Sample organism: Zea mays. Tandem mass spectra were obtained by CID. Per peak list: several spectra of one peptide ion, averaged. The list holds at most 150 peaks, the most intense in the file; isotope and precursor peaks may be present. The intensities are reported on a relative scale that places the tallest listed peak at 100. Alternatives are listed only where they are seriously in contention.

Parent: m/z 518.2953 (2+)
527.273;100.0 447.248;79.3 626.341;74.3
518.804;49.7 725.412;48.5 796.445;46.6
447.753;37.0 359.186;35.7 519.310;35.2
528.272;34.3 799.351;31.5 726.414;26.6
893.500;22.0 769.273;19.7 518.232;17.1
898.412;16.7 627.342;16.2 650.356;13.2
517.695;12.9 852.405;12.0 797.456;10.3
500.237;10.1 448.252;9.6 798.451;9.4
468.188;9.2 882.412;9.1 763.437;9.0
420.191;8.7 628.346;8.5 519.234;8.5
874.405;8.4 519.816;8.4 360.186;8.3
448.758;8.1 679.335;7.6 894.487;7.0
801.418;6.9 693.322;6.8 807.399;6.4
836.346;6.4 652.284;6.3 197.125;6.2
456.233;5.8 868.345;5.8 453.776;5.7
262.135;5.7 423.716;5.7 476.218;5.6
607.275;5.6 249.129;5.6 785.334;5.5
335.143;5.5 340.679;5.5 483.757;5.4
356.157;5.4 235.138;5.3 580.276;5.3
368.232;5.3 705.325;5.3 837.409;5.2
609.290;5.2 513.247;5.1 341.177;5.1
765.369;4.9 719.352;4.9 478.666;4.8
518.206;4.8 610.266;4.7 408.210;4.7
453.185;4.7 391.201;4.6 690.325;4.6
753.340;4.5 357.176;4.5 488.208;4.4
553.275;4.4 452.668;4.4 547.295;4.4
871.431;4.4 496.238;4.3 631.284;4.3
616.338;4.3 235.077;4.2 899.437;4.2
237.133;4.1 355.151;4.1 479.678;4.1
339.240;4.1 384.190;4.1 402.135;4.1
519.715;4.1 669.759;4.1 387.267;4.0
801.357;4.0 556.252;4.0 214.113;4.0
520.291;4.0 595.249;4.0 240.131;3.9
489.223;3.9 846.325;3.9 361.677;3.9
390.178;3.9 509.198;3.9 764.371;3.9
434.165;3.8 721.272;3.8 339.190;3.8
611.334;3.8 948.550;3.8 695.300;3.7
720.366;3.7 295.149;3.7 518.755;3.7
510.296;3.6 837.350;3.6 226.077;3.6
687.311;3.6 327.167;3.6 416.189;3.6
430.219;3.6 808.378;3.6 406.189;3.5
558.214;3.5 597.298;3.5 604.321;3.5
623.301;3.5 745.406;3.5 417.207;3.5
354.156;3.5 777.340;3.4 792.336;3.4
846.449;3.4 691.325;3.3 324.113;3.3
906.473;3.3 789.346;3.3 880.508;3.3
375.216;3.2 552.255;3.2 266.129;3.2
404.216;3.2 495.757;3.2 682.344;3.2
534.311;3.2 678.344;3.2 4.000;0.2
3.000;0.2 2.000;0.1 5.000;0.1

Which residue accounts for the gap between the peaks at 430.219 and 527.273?
The peaks are 97.054 apart, matching proline (P) with residue mass 97.053.

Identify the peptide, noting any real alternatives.
AAPAVVPAPDK
Estimated confidence: near certain
Alternative assignments: n/a

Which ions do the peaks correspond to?
ion	m/z
internal VP	197.13
b(3)	240.13
y(2)	262.14
y(3)-H2O	341.18
y(3)	359.19
y(3) 13C	360.19
y(4)	430.22
y(9)++	447.25
y(9)++ 13C	447.75
y(9)++ 13C2	448.25
y(9)++ 13C3	448.76
y(5)	527.27
y(5) 13C	528.27
y(6)	626.34
y(6) 13C	627.34
y(6) 13C2	628.35
y(7)	725.41
y(7) 13C	726.41
y(8)	796.45
y(8) 13C	797.46
y(8) 13C2	798.45
y(9)	893.50

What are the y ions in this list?
y2, y3, y4, y5, y6, y7, y8 and y9.

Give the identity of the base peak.
The peak at m/z 527.273 comes from y(5), that is, the last 5 residues (PAPDK), charge 1+.

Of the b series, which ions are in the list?
b3.

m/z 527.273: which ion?
mz=527.273; ion=y(5); description=the last 5 residues (PAPDK), charge 1+